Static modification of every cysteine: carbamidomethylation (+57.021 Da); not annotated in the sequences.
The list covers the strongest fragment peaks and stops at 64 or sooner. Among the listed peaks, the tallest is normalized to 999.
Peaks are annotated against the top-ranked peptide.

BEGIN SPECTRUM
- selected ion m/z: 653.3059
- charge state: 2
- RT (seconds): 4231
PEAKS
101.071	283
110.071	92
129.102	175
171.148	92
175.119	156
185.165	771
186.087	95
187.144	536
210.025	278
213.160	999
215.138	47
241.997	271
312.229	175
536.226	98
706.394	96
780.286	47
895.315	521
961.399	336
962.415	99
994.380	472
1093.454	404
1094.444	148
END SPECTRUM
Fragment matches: 175.119 (y1 +R), 780.286 (y6), 895.315 (y7 +D), 994.380 (y8 +V), 1093.454 (y9 +V), 213.160 (b2 +VL), 312.229 (b3 +V), 185.165 (a2)
Peptide call: VLVVDDNDTCR
P(correct): 99%
Could also be: none
Chemical formula: C52H88N16O21S
Mass error: -4.5 ppm
Matched intensity: 57%
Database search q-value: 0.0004
Order not fixed by the main ion series: V1-L2, D6-C10

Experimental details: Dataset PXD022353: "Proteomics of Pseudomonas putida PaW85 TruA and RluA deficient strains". Sample origin: Pseudomonas putida KT2440. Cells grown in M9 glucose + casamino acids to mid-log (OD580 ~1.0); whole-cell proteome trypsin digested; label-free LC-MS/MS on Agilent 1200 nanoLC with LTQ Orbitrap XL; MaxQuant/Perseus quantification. Sample details: strain: PaW85 (KT2440 isogenic); material: whole cells; genotype: wild type; medium: M9 glucose + casamino acids; time: mid-log phase. The sample was digested using trypsin. Recorded on LTQ Orbitrap XL.